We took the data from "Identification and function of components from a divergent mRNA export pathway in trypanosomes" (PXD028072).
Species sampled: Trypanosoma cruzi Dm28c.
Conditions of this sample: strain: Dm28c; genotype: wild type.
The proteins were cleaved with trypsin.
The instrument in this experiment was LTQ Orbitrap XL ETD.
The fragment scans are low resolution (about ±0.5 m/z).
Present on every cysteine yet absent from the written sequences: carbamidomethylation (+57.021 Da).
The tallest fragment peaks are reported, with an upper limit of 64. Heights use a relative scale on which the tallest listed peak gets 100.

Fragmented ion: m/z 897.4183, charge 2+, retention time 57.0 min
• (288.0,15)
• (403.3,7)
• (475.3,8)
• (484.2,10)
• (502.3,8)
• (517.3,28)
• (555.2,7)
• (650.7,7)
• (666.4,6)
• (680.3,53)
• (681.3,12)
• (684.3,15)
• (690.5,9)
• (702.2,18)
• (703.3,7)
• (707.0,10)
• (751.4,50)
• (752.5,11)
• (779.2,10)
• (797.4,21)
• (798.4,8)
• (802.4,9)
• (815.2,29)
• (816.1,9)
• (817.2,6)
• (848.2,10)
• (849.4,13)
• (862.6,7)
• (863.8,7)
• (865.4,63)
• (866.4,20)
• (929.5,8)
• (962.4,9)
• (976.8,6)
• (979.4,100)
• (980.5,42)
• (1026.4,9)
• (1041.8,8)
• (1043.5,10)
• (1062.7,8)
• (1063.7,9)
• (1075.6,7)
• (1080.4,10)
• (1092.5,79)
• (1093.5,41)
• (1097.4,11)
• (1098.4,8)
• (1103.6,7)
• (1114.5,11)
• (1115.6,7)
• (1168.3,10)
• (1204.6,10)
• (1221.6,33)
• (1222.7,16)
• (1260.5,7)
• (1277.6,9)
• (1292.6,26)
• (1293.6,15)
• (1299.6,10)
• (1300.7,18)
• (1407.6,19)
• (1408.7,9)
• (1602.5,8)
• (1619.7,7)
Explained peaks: 403.3: y_3 +DIR | 517.3: y_4 +N | 680.3: y_5 +Y | 751.4: y_6 +A | 865.4: y_7 +N | 979.4: y_8 +N | 1092.5: y_9 +L | 1221.6: y_10 +E | 1292.6: y_11 +A | 1407.6: y_12 +D | 502.3: b_5 | 702.2: b_7 +AE | 815.2: b_8 +L | 929.5: b_9 +N | 1043.5: b_10 +N | 1114.5: b_11 +A | 1277.6: b_12 +Y | 1619.7: b_15 +NDI | 962.4: y_8-NH3 | 1075.6: y_9-NH3 | 1204.6: y_10-NH3 | 484.2: b_5-H2O | 555.2: b_6-H2O | 684.3: b_7-H2O | 797.4: b_8-H2O | 1026.4: b_10-NH3 | 1097.4: b_11-NH3 | 1260.5: b_12-NH3 | 681.3: y_5+i | 703.3: b_7+i | 752.5: y_6+i | 798.4: b_8-H2O+i | 816.1: b_8+i | 866.4: y_7+i | 980.5: y_8+i | 1093.5: y_9+i | 1098.4: b_11-NH3+i | 1115.6: b_11+i | 1222.7: y_10+i | 1293.6: y_11+i | 1408.7: y_12+i
Suggested sequence: GTDLDAELNNAYNDIR
Chance of being right: 99%
Other candidates: none close
Modifications: none | Bonds covered: 11 of 15 | Protein: DUF4201 domain-containing protein (TCDM_00116, V5BXZ9) | Residues: 181-196 | Organism: Trypanosoma cruzi | Precursor neutral mass: 1792.822 Da